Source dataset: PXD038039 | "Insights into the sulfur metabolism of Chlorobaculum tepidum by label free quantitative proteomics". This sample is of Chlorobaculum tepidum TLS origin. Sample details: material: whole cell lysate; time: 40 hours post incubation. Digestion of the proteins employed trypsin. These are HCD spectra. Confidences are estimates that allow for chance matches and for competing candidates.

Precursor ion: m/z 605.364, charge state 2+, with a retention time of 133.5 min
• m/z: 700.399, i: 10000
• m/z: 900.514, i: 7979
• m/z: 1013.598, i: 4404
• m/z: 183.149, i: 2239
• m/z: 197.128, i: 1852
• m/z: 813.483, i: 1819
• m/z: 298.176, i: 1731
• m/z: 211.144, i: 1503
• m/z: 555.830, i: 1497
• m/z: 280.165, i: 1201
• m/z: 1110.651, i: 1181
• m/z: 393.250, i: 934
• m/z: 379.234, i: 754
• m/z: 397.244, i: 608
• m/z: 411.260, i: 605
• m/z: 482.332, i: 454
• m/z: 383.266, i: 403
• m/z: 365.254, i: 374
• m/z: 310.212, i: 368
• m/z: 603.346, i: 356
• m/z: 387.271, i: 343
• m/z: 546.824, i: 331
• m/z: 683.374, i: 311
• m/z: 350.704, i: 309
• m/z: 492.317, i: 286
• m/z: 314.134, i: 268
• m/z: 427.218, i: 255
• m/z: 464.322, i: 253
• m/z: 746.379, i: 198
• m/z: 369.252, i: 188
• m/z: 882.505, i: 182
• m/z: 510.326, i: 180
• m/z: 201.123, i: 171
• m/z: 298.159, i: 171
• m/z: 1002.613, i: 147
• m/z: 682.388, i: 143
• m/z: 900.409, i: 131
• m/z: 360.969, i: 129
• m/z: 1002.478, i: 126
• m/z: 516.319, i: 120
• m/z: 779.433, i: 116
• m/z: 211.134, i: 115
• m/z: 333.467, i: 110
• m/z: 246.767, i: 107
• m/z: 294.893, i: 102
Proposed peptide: VPLSLPSELVR
Probability: 99%
PTMs: none; Explained intensity: 92%; Bond coverage: 8 of 10; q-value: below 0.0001; Protein match: ABC-type export system, outer membrane channel protein (CT0554, Q8KEX8); Protein's organism: Chlorobaculum tepidum; Precursor neutral mass: 1208.713 Da; Order taken from the database: L9-R11
Fragment ions: 183.149 is int(PL-CO); 197.128 is b2; 201.123 is int(LS); 211.144 is int(PL); 280.165 is int(PLS-H2O); 298.176 is int(PLS); 310.212 is b3; 314.134 is int(PSE); 350.704 is y6 2+; 369.252 is a4; 379.234 is b4-H2O; 387.271 is y3; 397.244 is b4; 411.260 is int(PLSL); 427.218 is int(LPSE); 482.332 is a5; 492.317 is b5-H2O; 510.326 is b5; 516.319 is y4; 546.824 is y10-H2O 2+; 555.830 is y10 2+; 603.346 is y5; 682.388 is y6-H2O; 683.374 is y6-NH3; 700.399 is y6; 813.483 is y7; 882.505 is y8-H2O; 900.514 is y8; 1013.598 is y9; 1110.651 is y10